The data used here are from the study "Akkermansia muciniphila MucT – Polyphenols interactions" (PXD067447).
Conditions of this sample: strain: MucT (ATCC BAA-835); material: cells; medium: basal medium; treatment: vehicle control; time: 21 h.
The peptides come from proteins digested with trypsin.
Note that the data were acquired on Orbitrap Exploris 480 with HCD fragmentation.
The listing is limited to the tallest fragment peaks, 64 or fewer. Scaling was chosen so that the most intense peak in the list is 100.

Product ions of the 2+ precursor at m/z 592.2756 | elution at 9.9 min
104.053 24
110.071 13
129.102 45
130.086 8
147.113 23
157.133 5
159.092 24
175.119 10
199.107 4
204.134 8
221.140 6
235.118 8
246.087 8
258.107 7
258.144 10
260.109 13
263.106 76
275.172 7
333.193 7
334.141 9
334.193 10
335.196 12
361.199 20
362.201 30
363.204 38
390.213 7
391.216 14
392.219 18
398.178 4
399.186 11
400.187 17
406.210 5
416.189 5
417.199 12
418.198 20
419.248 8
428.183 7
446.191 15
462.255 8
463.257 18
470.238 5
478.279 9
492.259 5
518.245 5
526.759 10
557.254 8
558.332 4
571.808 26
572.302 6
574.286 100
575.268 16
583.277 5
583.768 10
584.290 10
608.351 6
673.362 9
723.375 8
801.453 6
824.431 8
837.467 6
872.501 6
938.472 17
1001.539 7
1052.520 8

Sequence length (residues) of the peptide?
Residue count: 10.

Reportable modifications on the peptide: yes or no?
No modifications to list.

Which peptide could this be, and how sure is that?
1. MNNTDRFTGK (confidence 0.90)

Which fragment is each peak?
y1+ 147.113 | y2+ 204.134 | y5+ 608.351 | y6+ 723.375 | y7+ 824.431 | y8+ 938.472 | y9+ 1052.520 | y9++ 526.759 | b2+ 246.087 | y1-H2O+ 129.102 | y1-NH3+ 130.086 | y9-NH3++ 518.245 | precursor-H2O++ 583.277 | precursor-NH3++ 583.768 | imm. M 104.053

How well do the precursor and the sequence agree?
m/z (calc) = 592.2799; error = -7.2 ppm.

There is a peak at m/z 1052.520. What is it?
The ion y9+ accounts for m/z 1052.520: the last 9 residues (NNTDRFTGK), charge 1+.

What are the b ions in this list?
b2.